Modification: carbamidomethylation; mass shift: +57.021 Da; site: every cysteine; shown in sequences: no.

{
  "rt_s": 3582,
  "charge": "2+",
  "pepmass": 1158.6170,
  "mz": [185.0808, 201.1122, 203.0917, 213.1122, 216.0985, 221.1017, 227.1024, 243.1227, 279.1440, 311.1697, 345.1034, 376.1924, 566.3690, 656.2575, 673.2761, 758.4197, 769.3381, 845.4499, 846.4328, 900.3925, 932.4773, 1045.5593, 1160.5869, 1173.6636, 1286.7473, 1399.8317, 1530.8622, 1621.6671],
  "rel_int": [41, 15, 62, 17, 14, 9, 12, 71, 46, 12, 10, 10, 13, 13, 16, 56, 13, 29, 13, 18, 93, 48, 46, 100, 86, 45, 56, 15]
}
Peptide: NTLDNDIMLIKLSSPATLNSR - 99%
Mods: none; Chemical formula: C98H170N28O34S; Theoretical neutral mass: 2315.2155 Da; Share of listed intensity explained: 63%; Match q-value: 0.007; Protein: Trypsin (P00761); Position in protein: 87-107; Residues whose order the peaks leave open: N1-T2, L3-D6, P15-L18, N19-R21
Peak assignments:
| m/z | ion |
|---|---|
| 216.0985 | b2 |
| 311.1697 | b3-H2O |
| 345.1034 | internal-DND |
| 376.1924 | y3 |
| 656.2575 | b6-NH3 |
| 673.2761 | b6 |
| 758.4197 | y7 |
| 769.3381 | b7-NH3 |
| 845.4499 | y8 |
| 900.3925 | b8-NH3 |
| 932.4773 | y9 |
| 1045.5593 | y10 |
| 1173.6636 | y11 |
| 1286.7473 | y12 |
| 1399.8317 | y13 |
| 1530.8622 | y14 |

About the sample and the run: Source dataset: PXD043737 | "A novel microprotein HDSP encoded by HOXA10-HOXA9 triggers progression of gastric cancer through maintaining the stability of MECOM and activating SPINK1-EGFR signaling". The sample originates from Homo sapiens. Digestion enzyme: trypsin. The peptide ions were fragmented by HCD; the mass spectrometer was Q Exactive HF.